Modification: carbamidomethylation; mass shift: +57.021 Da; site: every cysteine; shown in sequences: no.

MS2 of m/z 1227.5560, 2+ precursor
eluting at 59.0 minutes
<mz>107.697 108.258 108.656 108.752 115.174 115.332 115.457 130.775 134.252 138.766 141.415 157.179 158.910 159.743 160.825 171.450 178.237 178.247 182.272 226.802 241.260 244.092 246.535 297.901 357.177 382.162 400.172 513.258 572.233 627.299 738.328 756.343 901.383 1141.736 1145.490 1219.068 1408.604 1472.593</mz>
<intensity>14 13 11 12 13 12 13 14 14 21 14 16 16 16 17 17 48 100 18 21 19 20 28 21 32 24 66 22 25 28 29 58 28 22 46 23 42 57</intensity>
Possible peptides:
1) [Acetyl]-EDLLNEIIPDDPNQAYDM[Oxidation]YK, probability 40%
Precursor neutral mass: 2453.097 Da
Ions assigned: 400.172: b3+, 756.343: b6+, 1472.593: y12+, 1145.490: y9+, 1408.604: y12-CH4SO+, 357.177: int LNE, 738.328: b6-H2O+, 627.299: b5+, 572.233: y4+, 382.162: b3-H2O+, 513.258: b4+

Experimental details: Organism(s): Prevotella intermedia ATCC 25611 = DSM 20706. Experimental condition: strain: ATCC 25611. Enzyme: trypsin. Instrument: Orbitrap Fusion Lumos (fragmentation by HCD).